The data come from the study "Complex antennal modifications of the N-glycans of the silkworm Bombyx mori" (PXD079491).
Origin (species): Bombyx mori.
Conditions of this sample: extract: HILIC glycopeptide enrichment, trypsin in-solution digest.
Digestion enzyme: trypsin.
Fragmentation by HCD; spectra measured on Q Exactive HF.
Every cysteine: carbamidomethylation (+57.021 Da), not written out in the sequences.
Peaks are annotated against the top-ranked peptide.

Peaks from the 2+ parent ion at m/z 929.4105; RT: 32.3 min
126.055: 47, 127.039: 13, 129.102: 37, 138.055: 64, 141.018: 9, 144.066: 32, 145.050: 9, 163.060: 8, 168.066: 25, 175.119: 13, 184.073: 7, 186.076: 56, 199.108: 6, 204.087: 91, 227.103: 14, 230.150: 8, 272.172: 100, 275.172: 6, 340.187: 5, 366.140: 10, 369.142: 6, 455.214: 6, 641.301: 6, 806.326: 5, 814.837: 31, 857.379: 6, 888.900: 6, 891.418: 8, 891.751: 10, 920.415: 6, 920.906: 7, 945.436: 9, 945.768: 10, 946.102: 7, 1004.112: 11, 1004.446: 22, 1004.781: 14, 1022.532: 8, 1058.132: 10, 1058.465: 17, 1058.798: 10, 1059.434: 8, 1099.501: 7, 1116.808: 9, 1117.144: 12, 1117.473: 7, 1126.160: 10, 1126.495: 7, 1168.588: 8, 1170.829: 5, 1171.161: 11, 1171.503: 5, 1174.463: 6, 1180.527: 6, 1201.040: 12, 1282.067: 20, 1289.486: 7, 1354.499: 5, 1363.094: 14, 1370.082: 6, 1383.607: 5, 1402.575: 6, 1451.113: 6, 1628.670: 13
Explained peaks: 275.17 is y2 +QK; 641.30 is y5 +NHD; 857.38 is y7 +TD; 1059.43 is y9 +SD; 1174.46 is y10 +D; 1289.49 is y11 +D; 1402.58 is y12 +L; 1628.67 is y14 +PE; 814.84 is y14(2+); 230.15 is b2 +TK; 129.10 is y1-H2O; 806.33 is y14-NH3(2+)
Match: TKPELDDSDTDNHDQK
Est. probability: 90%
Also possible: none
Mods: none
Error: +2.2 ppm
Bonds covered: 8 of 15
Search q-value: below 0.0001
Residues the ladder does not order: T1-K2, P3-E4, S8-D9, T10-D11, N12-D14, Q15-K16